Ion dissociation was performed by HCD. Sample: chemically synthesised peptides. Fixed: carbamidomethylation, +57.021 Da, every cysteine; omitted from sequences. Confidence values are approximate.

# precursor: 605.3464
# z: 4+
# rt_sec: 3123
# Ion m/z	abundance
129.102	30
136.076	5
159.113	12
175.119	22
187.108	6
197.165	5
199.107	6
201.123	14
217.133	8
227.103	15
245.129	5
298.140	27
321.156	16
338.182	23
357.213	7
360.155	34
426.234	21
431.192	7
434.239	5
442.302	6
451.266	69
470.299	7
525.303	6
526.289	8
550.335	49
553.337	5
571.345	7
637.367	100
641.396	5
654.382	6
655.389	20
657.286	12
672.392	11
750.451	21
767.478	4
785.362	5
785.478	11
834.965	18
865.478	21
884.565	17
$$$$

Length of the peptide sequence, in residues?
Peptide length = 21 residues.

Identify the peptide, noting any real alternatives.
KIDLTTIVKPEAPFDLSVIYR (almost certain, 99%)

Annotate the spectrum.
637.367 = y5; 451.266 = y3; 550.335 = y4; 360.155 = internal PFD; 298.140 = internal PEA; 338.182 = y2; 175.119 = y1; 426.234 = internal KPEA; 750.451 = y6; 865.478 = y7; 655.389 = b12^2; 834.965 = b15^2; 321.156 = y2-NH3; 227.103 = internal PE; 201.123 = internal LS; 657.286 = internal PEAPFD; 159.113 = internal SV-CO; 672.392 = b6; 785.478 = b7; 217.133 = internal PF-CO; 357.213 = b3; 431.192 = internal APFD; 470.299 = b4; 571.345 = b5; 442.302 = a4; 199.107 = internal PE-CO; 654.382 = b6-H2O; 187.108 = internal SV; 434.239 = y3-NH3; 553.337 = b5-H2O; 136.076 = immonium Y; 245.129 = internal PF